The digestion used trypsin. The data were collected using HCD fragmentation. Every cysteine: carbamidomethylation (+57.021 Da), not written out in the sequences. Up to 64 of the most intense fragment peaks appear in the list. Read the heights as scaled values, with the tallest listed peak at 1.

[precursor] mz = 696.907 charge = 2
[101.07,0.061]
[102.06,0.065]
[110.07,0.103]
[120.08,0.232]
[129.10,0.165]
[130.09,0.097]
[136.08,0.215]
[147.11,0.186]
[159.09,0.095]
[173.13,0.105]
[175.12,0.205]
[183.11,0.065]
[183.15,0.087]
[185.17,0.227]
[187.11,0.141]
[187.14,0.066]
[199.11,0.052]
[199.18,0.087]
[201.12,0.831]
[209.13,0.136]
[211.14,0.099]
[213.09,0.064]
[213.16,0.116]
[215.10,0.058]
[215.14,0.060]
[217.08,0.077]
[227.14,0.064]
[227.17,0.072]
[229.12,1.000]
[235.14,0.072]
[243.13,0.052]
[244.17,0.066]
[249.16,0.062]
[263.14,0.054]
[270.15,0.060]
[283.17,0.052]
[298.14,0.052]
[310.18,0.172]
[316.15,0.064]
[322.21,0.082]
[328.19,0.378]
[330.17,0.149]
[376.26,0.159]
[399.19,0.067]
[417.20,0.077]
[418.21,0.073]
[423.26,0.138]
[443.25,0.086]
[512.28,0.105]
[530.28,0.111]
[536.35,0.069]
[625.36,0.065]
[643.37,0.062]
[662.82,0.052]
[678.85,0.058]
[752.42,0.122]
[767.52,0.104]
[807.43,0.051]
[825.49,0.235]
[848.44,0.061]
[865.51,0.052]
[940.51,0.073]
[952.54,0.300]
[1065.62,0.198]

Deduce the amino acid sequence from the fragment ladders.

Precursor record: m/z 696.907 | charge 2+ | neutral mass 1391.799 Da.

The y series goes from the C-terminus, and its starting value is water plus a proton (19.018):
y1 147.11: +128.09 = K
y2 310.18: +163.07 = Y
y3 423.26: +113.08 = L/I
y4 536.35: +113.09 = L/I
y6 752.42: +216.07 = possibly D + T, or E + S
y7 865.51: +113.09 = L/I
y8 952.54: +87.03 = S
y9 1065.62: +113.08 = L/I
From the last y ion to the intact peptide (MH+): 327.19 = an unassigned stretch

b-ion series, N-terminus onward, starting at 1.007 (a proton):
b2 229.12: +228.11 = possibly D + L/I, or E + V, or M + P
b3 328.19: +99.07 = V

Putting the steps together: (228.11 Da)VLSL(216.07 Da)LLYK. This is not a full sequence. Any L could be I.

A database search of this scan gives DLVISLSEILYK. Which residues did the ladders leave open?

228.11: DL, 228.111 by calculation
216.07: SE, 216.075 by calculation
The peptide's calculated mass is 1391.791 Da.

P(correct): 0.99
Identified fragments: 102.06 [imm. E], 129.10 [y1-H2O], 130.09 [y1-NH3], 136.08 [imm. Y], 147.11 [y1], 185.17 [internal-LV-CO], 199.18 [internal-IL-CO], 201.12 [a2], 213.16 [internal-LV], 215.14 [internal-EI-CO], 217.08 [internal-SE], 227.17 [internal-IL], 229.12 [b2], 243.13 [internal-EI], 310.18 [y2], 328.19 [b3], 330.17 [internal-LSE], 417.20 [internal-SLSE], 423.26 [y3], 443.25 [internal-LSEI], 536.35 [y4], 752.42 [y6], 865.51 [y7], 952.54 [y8], 1065.62 [y9]